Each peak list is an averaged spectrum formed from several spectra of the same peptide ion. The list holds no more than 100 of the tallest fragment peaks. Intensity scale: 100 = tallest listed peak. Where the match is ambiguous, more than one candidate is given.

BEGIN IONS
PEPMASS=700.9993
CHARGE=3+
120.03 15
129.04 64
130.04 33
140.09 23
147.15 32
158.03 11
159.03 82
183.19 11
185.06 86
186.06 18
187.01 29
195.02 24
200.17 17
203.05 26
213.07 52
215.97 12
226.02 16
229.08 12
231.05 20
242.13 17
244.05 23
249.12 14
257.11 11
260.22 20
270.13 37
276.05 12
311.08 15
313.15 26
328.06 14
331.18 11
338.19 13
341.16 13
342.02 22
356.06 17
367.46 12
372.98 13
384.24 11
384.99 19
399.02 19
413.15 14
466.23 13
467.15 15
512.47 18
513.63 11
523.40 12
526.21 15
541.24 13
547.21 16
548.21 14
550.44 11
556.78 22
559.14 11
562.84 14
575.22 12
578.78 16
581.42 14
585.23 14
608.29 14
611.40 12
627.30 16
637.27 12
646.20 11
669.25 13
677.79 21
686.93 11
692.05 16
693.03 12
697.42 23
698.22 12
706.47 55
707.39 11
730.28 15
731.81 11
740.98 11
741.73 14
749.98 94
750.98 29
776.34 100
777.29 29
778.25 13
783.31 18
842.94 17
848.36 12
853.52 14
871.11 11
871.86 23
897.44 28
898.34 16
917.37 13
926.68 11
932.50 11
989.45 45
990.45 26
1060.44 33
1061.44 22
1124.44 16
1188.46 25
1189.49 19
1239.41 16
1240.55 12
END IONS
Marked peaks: 749.98 = y14(2+), 159.03 = imm. W, 129.04 = y1-H2O, 706.47 = y13(2+), 213.07 = b2-H2O, 147.15 = y1, 897.44 = y8, 203.05 = a2, 677.79 = y12(2+), 231.05 = b2, 260.22 = y2, 783.31 = y7, 842.94 = y15(2+), 627.30 = y11(2+), 547.21 = y5, 898.34 = y8 13C, 562.84 = y10(2+), 585.23 = b5-H2O, 848.36 = b8, 331.18 = y3, 646.20 = y6
Interpretation: ETEGWSGTENLNHVSEAIK [0.99]
Modified residues: none
Chemical formula: C89H137N25O34
Residues whose order the peaks leave open: E1-T2, E3-G4, N10-L11, S15-E16

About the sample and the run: The specimen is from Zea mays. Fragmentation used: HCD. Expect fragment mass errors of up to 0.5 m/z.